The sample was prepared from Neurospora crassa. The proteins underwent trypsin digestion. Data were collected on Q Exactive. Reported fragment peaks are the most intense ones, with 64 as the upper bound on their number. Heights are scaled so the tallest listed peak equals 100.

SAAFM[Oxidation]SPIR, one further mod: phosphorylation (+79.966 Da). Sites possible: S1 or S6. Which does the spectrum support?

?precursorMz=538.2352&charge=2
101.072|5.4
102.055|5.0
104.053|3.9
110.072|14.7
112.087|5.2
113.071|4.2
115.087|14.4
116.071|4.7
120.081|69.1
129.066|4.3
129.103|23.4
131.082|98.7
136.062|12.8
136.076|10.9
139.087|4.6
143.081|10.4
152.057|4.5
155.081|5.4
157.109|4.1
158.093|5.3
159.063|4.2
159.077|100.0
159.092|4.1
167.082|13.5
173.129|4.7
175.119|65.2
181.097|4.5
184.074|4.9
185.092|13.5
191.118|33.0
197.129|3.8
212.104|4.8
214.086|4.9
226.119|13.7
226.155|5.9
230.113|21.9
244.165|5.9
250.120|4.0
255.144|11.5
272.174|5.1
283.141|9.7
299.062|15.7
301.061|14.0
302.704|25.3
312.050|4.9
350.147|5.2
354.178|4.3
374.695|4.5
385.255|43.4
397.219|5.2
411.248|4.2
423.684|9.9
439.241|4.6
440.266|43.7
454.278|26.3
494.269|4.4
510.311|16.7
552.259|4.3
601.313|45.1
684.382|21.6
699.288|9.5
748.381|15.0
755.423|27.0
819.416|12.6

The modification must be on S6, not on S1, to fit b2 at 159.077, b3 at 230.113 and y6²⁺ at 423.684. The modification sits at S6, so the peptide is SAAFM[Oxidation]S[Phospho]PIR.

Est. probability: 99%
Fragment assignments:
immonium M: 104.053
immonium R-NH3: 112.087
int AA-CO: 115.087
immonium F: 120.081
a2: 131.082
int AA: 143.081
y1-H2O: 157.109
y1-NH3: 158.093
b2: 159.077
y1: 175.119
b3-H2O: 212.104
b3: 230.113
y5²⁺: 350.147
y6-H3PO4²⁺: 374.695
y3: 385.255
y6²⁺: 423.684
y4-H3PO4: 454.278
y4: 552.259
y5-H3PO4: 601.313
y5: 699.288
y6-H3PO4: 748.381
y7-H3PO4: 819.416